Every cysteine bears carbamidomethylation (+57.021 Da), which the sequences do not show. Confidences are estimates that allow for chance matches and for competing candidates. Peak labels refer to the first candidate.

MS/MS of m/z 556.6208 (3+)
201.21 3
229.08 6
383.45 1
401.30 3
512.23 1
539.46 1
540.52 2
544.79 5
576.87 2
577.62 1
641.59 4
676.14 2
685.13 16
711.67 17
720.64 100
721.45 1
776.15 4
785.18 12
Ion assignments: 576.87 y(10)²⁺, 641.59 y(11)²⁺, 685.13 y(12)²⁺, 720.64 y(13)²⁺, 785.18 y(14)²⁺, 229.08 b(2), 711.67 y(13)-H2O²⁺, 776.15 y(14)-H2O²⁺, 201.21 a(2)
Potential peptides:
- VEASEEEEAPKPKPK | high
Elemental formula: C72H118N18O27 | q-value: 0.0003 | Precursor neutral mass: 1666.841 Da | Stretches of unproven order: E6-K15

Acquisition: The sample under study is from Oryza sativa. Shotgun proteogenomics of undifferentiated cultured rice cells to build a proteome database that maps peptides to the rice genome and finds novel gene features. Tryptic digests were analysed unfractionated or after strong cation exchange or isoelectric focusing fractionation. Digestion of the proteins employed trypsin. Analysis was carried out on LTQ Orbitrap. Fragment tolerance: 0.5 m/z.